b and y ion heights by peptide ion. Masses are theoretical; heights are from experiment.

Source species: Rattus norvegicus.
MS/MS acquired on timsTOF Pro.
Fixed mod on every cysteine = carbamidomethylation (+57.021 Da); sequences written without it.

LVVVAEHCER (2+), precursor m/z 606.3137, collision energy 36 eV
213.16 66 b2
304.16 27 y2
411.30 34 b4
601.25 36 y4
730.29 100 y5
801.33 93 y6
900.40 39 y7
999.47 30 y8

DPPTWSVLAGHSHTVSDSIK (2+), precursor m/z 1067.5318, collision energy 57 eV
310.14 81 b3
411.19 60 b4
462.26 100 y4
549.29 55 y5
648.36 71 y6
684.30 65 b6
749.40 45 y7
783.37 67 b7
896.45 75 b8
967.49 52 b9
973.49 24 y9
1024.51 56 b10
1110.55 98 y10
1161.57 54 b11
1167.58 58 y11
1238.61 67 y12
1351.70 91 y13
1450.76 11 y14

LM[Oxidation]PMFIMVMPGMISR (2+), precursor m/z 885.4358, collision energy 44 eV
375.24 52 y3
489.22 58 b4
563.30 25 y5
636.29 58 b5
660.35 30 y6
749.37 60 b6
791.39 8 y7
890.46 100 y8
979.48 31 b8
1021.50 33 y9
1134.58 9 y10
1281.65 50 y11

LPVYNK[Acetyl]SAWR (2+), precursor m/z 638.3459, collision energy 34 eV
211.14 29 b2
310.21 23 b3
361.20 24 y2
432.24 12 y3
473.28 9 b4
519.27 24 y4
587.32 21 b5
689.37 29 y5
757.42 23 b6
803.42 22 y6
844.46 3 b7
915.49 22 b8
966.48 100 y7
1065.55 15 y8
1162.60 22 y9

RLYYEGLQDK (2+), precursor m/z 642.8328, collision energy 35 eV
262.14 55 y2
503.28 60 y4
560.30 56 y5
596.32 59 b4
689.35 60 y6
725.36 73 b5
782.38 31 b6
852.41 47 y7
895.47 100 b7
1023.53 70 b8
1138.55 30 b9

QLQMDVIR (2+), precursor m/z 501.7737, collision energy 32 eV
242.15 29 b2
288.20 71 y2
387.27 64 y3
502.30 100 y4
633.34 88 y5
761.40 62 y6
874.48 42 y7

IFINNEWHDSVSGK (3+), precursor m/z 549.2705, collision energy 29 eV
204.13 5 y2
261.16 19 b2
291.17 23 y3
365.18 9 y7²⁺
374.24 7 b3
390.23 6 y4
458.22 17 y8²⁺
477.27 12 y5
488.29 9 b4
522.74 16 y9²⁺
579.76 21 y10²⁺
592.29 24 y6
602.33 4 b5
628.79 7 b10²⁺
636.78 59 y11²⁺
678.32 10 b11²⁺
693.33 100 y12²⁺
729.35 42 y7
731.37 6 b6
750.35 7 b13²⁺
766.86 33 y13²⁺
915.43 16 y8
917.45 6 b7
1044.47 16 y9
1158.52 9 y10
1272.56 8 y11

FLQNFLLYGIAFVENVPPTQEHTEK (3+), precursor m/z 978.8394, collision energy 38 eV
389.22 55 b3
533.76 96 y9²⁺
650.33 56 b5
763.41 31 b6
876.50 47 b7
948.48 64 y17²⁺
969.46 62 y8
1030.01 85 y18²⁺
1039.56 20 b8
1066.52 84 y9
1086.55 69 y19²⁺
1096.58 42 b9
1143.09 58 y20²⁺
1216.63 100 y21²⁺
1273.65 38 y22²⁺
1337.68 80 y23²⁺

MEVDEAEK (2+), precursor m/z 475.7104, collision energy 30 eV
261.09 25 b2
276.16 23 y2
347.19 27 y3
360.16 11 b3
475.19 4 b4
476.24 18 y4
591.26 27 y5
690.33 100 y6
804.31 6 b7
819.37 39 y7

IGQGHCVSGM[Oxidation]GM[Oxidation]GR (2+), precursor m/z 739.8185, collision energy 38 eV
493.25 100 b5
640.25 54 y6
752.35 71 b7
826.35 29 y8
1043.44 23 b10
1123.44 70 y10
1304.52 53 b13

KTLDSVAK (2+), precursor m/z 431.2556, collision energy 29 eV
218.15 9 y2
317.22 13 y3
343.23 13 b3
404.25 21 y4
458.26 15 b4
519.28 23 y5
545.29 15 b5
632.36 61 y6
644.36 7 b6
715.40 23 b7
733.41 100 y7